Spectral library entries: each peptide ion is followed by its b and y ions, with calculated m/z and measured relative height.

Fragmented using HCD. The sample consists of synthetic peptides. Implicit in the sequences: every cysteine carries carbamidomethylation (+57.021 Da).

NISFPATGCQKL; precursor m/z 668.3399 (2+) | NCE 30
132.102	8	y1
228.134	52	b2
260.197	5	y2
315.166	13	b3
437.726	20	y8^2
511.260	4	y9^2
605.308	10	y5
706.355	11	y6
777.392	5	y7
874.445	100	y8
1021.514	16	y9
1108.546	55	y10

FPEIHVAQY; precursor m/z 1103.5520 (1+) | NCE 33
245.128	12	b2
310.140	2	y2
374.171	38	b3
381.177	2	y3
480.245	2	y4
487.255	25	b4
617.304	42	y5
624.314	100	b5
723.382	83	b6
730.388	12	y6
794.420	38	b7
922.478	20	b8
956.484	5	y8

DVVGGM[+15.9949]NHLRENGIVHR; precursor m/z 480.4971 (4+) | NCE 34
175.119	63	y1
206.127	2	y3^2
215.103	46	b2
312.178	6	y2
314.171	3	b3
410.899	3	y10^3
411.246	16	y3
448.913	4	y11^3
490.773	26	y8^2
497.925	8	y12^3
516.932	20	y13^3
535.939	100	y14^3
536.603	37	b15^3
547.315	29	y9^2
568.962	58	y15^3
581.352	8	y5
615.844	24	y10^2
672.866	20	y11^2
695.395	3	y6
746.383	2	y12^2
774.894	6	y13^2
803.405	22	y14^2
804.402	8	b15^2
824.437	2	y7

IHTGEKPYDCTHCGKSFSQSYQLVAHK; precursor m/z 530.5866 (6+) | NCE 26
142.589	1	y2^2
147.113	9	y1
178.108	3	y3^2
227.642	19	y4^2
251.150	60	b2
284.172	26	y2
333.682	2	b6^2
348.214	5	y6^2
352.198	8	b3
355.209	94	y3
382.208	1	b7^2
401.182	1	b10^3
429.745	3	y7^2
454.277	100	y4
463.740	1	b8^2
473.261	6	y8^2
480.551	2	b12^3
521.254	13	b9^2
533.894	2	b13^3
538.262	14	b5
552.901	2	b14^3
567.361	74	y5
580.623	3	y15^3
580.807	3	y10^2
601.269	11	b10^2
666.357	5	b6
695.420	12	y6
702.644	3	b18^3
713.335	3	y18^3
745.330	6	b19^3
751.677	5	y19^3
774.341	15	b20^3
828.695	4	b21^3
871.381	8	b22^3

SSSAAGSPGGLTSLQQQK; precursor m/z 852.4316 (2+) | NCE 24
147.113	3	y1
175.071	1	b2
262.103	2	b3
275.171	4	y2
333.140	7	b4
403.230	6	y3
404.178	11	b5
461.199	5	b6
531.289	8	y4
548.231	20	b7
578.820	21	y11^2
622.336	6	y12^2
644.373	4	y5
645.284	1	b8
650.846	5	y13^2
686.365	9	y14^2
702.305	1	b9
721.884	4	y15^2
731.405	10	y6
759.327	2	b10
765.400	6	y16^2
808.916	1	y17^2
832.452	12	y7
872.411	2	b11
945.536	4	y8
973.458	3	b12
1002.558	4	y9
1059.579	6	y10
1156.632	100	y11
1173.575	2	b14
1243.664	10	y12
1300.686	26	y13
1371.723	8	y14
1429.692	1	b16
1442.760	1	y15
1557.750	1	b17

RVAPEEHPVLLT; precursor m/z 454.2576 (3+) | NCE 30
120.066	50	y1
233.150	3	y2
327.214	3	b3
410.209	49	b7^2
458.735	23	b8^2
508.270	100	b9^2
553.309	9	b5
564.812	61	b10^2
621.354	3	b11^2
682.352	18	b6
819.411	27	b7
1015.532	1	b9
1128.616	1	b10

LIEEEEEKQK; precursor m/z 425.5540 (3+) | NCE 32
147.113	69	y1
202.137	2	y3^2
227.175	48	b2
266.658	4	y4^2
275.171	54	y2
331.179	6	y5^2
356.218	4	b3
395.701	21	y6^2
403.266	73	y3
460.222	34	y7^2
524.743	86	y8^2
532.309	71	y4
581.285	59	y9^2
661.352	71	y5
790.394	100	y6
919.437	84	y7
1048.479	41	y8

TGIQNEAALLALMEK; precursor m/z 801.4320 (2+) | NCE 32
147.113	21	y1
159.076	18	b2
272.160	40	b3
276.155	30	y2
400.219	29	b4
407.196	65	y3
480.283	2	y9^2
514.262	8	b5
520.280	56	y4
591.317	76	y5
643.305	12	b6
665.855	4	y12^2
704.401	60	y6
714.342	5	b7
722.397	2	y13^2
785.379	7	b8
817.485	54	y7
888.522	77	y8
898.463	9	b9
959.559	100	y9
1011.547	3	b10
1082.584	4	b11
1088.602	47	y10
1195.668	1	b12
1202.645	86	y11
1330.703	27	y12
1443.788	1	y13

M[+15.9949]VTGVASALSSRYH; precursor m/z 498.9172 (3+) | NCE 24
156.077	8	y1
247.111	24	b2
281.640	1	y4^2
319.140	2	y2
325.156	3	y5^2
348.159	6	b3
381.698	7	y6^2
405.180	1	b4
417.217	5	y7^2
460.733	9	y8^2
475.241	1	y3
496.251	27	y9^2
504.249	3	b5
545.786	6	y10^2
562.273	8	y4
574.296	28	y11^2
575.286	4	b6
588.806	1	b12^2
624.820	100	y12^2
649.305	31	y5
662.318	2	b7
670.337	2	b13^2
674.354	8	y13^2
733.355	3	b8
762.389	12	y6
833.426	5	y7
846.439	1	b9
920.458	6	y8
991.496	5	y9

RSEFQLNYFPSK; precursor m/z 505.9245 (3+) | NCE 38
147.113	14	y1
166.102	1	y3^2
234.145	26	y2
244.140	6	b2
260.629	1	b4^2
324.659	1	b5^2
331.198	100	y3
373.183	73	b3
478.266	21	y4
519.754	2	b8^2
520.251	58	b4
641.329	7	y5
648.310	58	b5
755.372	11	y6
761.394	6	b6
868.456	4	y7
875.437	8	b7
1038.500	2	b8

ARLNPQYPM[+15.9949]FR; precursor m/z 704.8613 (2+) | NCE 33
175.119	100	y1
228.146	18	b2
422.227	17	b7^2
455.272	33	b4
566.276	20	y4
680.384	24	b6
843.447	83	b7
954.450	29	y7

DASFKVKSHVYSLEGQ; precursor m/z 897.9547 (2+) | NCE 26
147.076	20	y1
187.071	11	b2
204.098	17	y2
274.103	17	b3
333.140	17	y3
421.172	5	b4
446.225	14	y4
533.257	17	y5
549.267	7	b5
550.298	3	b10^2
631.830	10	b11^2
648.335	26	b6
675.346	17	b12^2
687.872	6	y12^2
696.320	21	y6
731.888	36	b13^2
761.407	5	y13^2
776.430	10	b7
795.388	5	y7
796.409	100	b14^2
804.923	8	y14^2
824.920	46	b15^2
840.441	15	y15^2
863.462	5	b8
932.447	8	y8
1000.521	9	b9
1019.479	13	y9
1099.589	20	b10
1147.574	15	y10
1246.643	8	y11
1262.653	16	b11
1349.685	4	b12

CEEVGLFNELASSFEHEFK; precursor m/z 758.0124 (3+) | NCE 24
147.113	9	y1
290.081	39	b2
294.181	16	y2
419.123	43	b3
518.192	25	b4
688.297	11	b6
719.336	14	y12^2
792.870	23	y13^2
877.923	100	y15^2
927.457	41	y16^2
991.978	59	y17^2
1010.458	29	y8
1078.451	13	b9
1081.495	34	y9
1194.579	12	y10